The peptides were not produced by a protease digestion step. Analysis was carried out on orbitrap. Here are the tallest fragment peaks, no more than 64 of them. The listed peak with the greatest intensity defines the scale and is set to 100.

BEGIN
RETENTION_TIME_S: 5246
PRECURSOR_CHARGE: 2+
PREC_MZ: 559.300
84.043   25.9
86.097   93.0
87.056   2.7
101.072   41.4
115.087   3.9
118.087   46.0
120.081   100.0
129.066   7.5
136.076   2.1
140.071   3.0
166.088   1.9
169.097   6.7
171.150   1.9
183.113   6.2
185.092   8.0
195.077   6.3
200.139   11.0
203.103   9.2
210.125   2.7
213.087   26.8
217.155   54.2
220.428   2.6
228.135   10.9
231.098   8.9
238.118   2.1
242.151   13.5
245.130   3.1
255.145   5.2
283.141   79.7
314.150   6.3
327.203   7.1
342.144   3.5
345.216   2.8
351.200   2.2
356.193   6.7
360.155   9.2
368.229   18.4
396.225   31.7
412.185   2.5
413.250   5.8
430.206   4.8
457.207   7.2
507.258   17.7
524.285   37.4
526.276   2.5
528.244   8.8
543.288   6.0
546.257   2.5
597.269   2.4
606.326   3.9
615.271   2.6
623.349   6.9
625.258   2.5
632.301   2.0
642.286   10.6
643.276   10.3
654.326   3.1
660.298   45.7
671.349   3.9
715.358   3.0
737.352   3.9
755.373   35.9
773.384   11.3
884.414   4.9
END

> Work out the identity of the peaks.
84.043 = Imm-E-H2O, 86.097 = Imm-L/I, 87.056 = Imm-N, 101.072 = Imm-Q, 118.087 = y1, 120.081 = Imm-F, 169.097 = int PA, 200.139 = int NI-CO, 203.103 = a2, 213.087 = b2-H2O, 217.155 = y2, 228.135 = int NI, 231.098 = b2, 242.151 = int IQ, 245.130 = int FP, 283.141 = int PAN, 327.203 = y3-H2O, 345.216 = y3, 356.193 = int NIQ, 360.155 = b3-H2O, 396.225 = int PANI, 457.207 = b4-H2O, 524.285 = int PANIQ, 528.244 = b5-H2O, 546.257 = b5, 623.349 = int PANIQV, 632.301 = a6, 642.286 = b6-H2O, 643.276 = b6-NH3, 660.298 = b6, 755.373 = b7-H2O, 773.384 = b7, 884.414 = b8-NH3

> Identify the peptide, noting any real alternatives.
ETFPANIQVV
ID confidence: high

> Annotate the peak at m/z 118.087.
Identity of m/z 118.087: y1 - the last residue (V), charge 1+.

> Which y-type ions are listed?
y1, y2 and y3.

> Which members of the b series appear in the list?
b2, b5, b6 and b7.